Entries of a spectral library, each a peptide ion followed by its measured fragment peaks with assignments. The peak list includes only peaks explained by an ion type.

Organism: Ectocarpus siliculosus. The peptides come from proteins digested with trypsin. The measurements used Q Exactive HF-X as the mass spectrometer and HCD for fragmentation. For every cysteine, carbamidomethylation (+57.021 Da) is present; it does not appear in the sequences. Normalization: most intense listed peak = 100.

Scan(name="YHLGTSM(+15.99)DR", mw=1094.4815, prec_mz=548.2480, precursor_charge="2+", peakList=[(86.097,30,"imm(L/I)"),(110.072,21,"imm(H)"),(112.087,4,"imm(R-NH3)"),(131.082,4,"GT-CO internal"),(136.076,9,"imm(Y)"),(143.118,6,"LG-CO internal"),(159.077,4,"GT internal"),(171.113,10,"LG internal"),(175.119,24,"y1"),(223.156,7,"HL-CO internal"),(235.075,11,"SM(+15.99) internal"),(251.150,9,"HL internal"),(273.135,24,"a2"),(301.130,100,"b2"),(414.213,25,"b3"),(434.717,14,"y8-CH4SO²⁺"),(466.717,27,"y8²⁺"),(516.249,6,"prec-CH4SO²⁺"),(618.285,24,"y6-CH4SO"),(625.264,3,"y5"),(682.284,33,"y6"),(731.370,40,"y7-CH4SO"),(795.367,38,"y7")])
Match confidence: near certain

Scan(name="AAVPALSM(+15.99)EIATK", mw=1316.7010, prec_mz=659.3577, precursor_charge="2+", peakList=[(102.055,9,"imm(E)"),(115.087,8,"a2"),(129.103,20,"y1-H2O"),(130.087,7,"y1-NH3"),(143.082,23,"b2"),(147.113,15,"y1"),(242.150,15,"b3"),(248.161,8,"y2"),(282.181,12,"PAL internal"),(319.198,9,"y3"),(506.787,12,"y10-CH4SO²⁺"),(538.787,100,"y10²⁺"),(588.321,7,"y11²⁺"),(691.337,40,"y6-NH3"),(731.395,7,"y7-CH4SO"),(795.393,21,"y7"),(844.478,6,"y8-CH4SO"),(915.513,6,"y9-CH4SO"),(979.516,15,"y9"),(1012.569,21,"y10-CH4SO"),(1076.566,36,"y10")])
Match confidence: near certain

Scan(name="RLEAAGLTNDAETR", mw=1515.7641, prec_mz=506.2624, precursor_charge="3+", peakList=[(158.092,6,"y1-NH3"),(173.092,5,"EA-CO internal"),(175.119,23,"y1"),(200.102,7,"AAG internal"),(201.086,5,"EA internal"),(215.140,8,"LT internal"),(230.077,6,"ND internal"),(231.097,5,"ET internal"),(276.167,35,"y2"),(387.196,4,"y3-H2O"),(399.236,9,"b3"),(405.209,18,"y3"),(406.732,10,"b8²⁺"),(470.273,18,"b4"),(476.247,40,"y4"),(541.312,16,"b5"),(570.333,8,"a6"),(591.273,36,"y5"),(598.331,100,"b6"),(683.420,29,"a7"),(688.292,11,"y6-NH3"),(705.317,45,"y6"),(711.415,43,"b7"),(789.336,13,"y7-NH3"),(806.364,29,"y7"),(812.464,8,"b8")])
Match confidence: near certain

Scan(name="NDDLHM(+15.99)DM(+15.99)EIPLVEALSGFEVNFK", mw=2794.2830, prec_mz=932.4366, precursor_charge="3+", peakList=[(294.181,15,"y2"),(300.156,12,"VEA internal"),(310.211,28,"PLV internal"),(324.227,17,"IPL internal"),(408.224,26,"y3"),(439.254,40,"PLVE internal"),(507.292,12,"y4"),(510.288,18,"PLVEA internal"),(567.198,20,"b9²⁺"),(623.737,11,"b10²⁺"),(672.268,21,"b11²⁺"),(728.802,14,"b12²⁺"),(783.397,13,"y6"),(840.424,63,"y7"),(878.394,12,"b15²⁺"),(927.453,76,"y8"),(1040.531,37,"y9"),(1094.557,13,"y10-NH3"),(1111.570,26,"y10"),(1133.369,30,"b9"),(1182.469,21,"b10-CH4SO"),(1240.619,36,"y11"),(1246.470,100,"b10")])
Match confidence: near certain

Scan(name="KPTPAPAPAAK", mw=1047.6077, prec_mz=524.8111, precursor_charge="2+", peakList=[(84.081,100,"imm(K-NH3)"),(101.108,15,"a1"),(129.103,90,"y1-H2O"),(130.087,24,"y1-NH3"),(141.102,8,"PA-CO internal"),(147.113,49,"y1"),(169.097,20,"PA internal"),(171.113,19,"PT-CO internal"),(199.108,30,"PT internal"),(200.139,8,"y2-H2O"),(208.145,6,"b2-H2O"),(209.129,17,"b2-NH3"),(218.150,27,"y2"),(226.155,86,"b2"),(240.134,10,"APA internal"),(309.192,8,"b3-H2O"),(310.175,5,"b3-NH3"),(327.203,17,"b3"),(337.188,12,"PAPA internal"),(361.714,37,"y8²⁺"),(367.198,5,"PTPA internal"),(380.721,8,"b8²⁺"),(386.240,45,"y4"),(403.236,5,"y9-H2O²⁺"),(408.226,6,"PAPAA internal"),(412.238,8,"y9²⁺"),(460.767,12,"y10²⁺"),(495.294,6,"b5"),(515.808,30,"prec-H2O²⁺"),(554.331,52,"y6"),(625.370,8,"y7"),(663.382,24,"b7"),(722.420,82,"y8"),(805.465,6,"y9-H2O"),(823.468,33,"y9"),(831.478,13,"b9"),(902.510,13,"b10"),(920.521,39,"y10")])
Match confidence: near certain